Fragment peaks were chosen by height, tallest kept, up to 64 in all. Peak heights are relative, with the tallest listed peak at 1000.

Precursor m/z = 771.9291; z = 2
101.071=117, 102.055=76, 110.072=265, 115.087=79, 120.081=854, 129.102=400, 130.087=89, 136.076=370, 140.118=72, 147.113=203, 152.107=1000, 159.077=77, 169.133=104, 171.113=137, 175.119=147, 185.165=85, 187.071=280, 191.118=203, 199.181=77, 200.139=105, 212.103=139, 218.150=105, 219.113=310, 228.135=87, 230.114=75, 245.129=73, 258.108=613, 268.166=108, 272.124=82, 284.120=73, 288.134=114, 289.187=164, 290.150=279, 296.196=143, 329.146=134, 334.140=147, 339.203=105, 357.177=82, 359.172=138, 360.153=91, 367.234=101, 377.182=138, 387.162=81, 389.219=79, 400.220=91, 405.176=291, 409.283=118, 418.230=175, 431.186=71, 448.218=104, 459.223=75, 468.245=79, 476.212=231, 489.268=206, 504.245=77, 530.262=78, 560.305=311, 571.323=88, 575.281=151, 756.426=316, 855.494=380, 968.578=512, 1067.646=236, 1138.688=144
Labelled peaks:
120.08  Imm-F
258.11  b3+
968.58  y9+
129.10  y1-H2O+
855.49  y8+
756.43  y7+
560.31  y6+
219.11  internal AF
405.18  b4+
187.07  b2+
290.15  internal AFA
1067.65  y10+
476.21  b5+
489.27  y5+
191.12  internal AF-CO
147.11  y1+
418.23  y4+
289.19  y3+
575.28  b6+
334.14  internal DAF
1138.69  y11+
296.20  internal VK(cr)
377.18  a4+
171.11  internal AV
409.28  internal IVK(cr)
268.17  internal K(cr)A
200.14  y2-H2O+
218.15  y2+
339.20  internal K(cr)AA
448.22  a5+
367.23  internal VK(cr)A
400.22  y4-H2O+
130.09  y1-NH3+
272.12  internal AAE
387.16  b4-H2O+
389.22  internal AFAV
468.25  internal K(cr)AAE
159.08  a2+
102.06  Imm-E
230.11  a3+
Match: ADAFAVIVK(cr)AAEAAK, firm
Formula: C71H115N17O21 | Mass error: -1.1 ppm | Intensity explained: 70% | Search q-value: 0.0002 | Protein match: Triosephosphate isomerase (tpiA, P0A860) | Protein positions: 239-253 | Taxon: Escherichia coli | Observed mass: 1541.844 Da

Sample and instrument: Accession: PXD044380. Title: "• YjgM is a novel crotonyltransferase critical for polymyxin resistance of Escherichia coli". Species sampled: Escherichia coli. The peptides come from proteins digested with trypsin. Spectra from Q Exactive, fragmentation method HCD.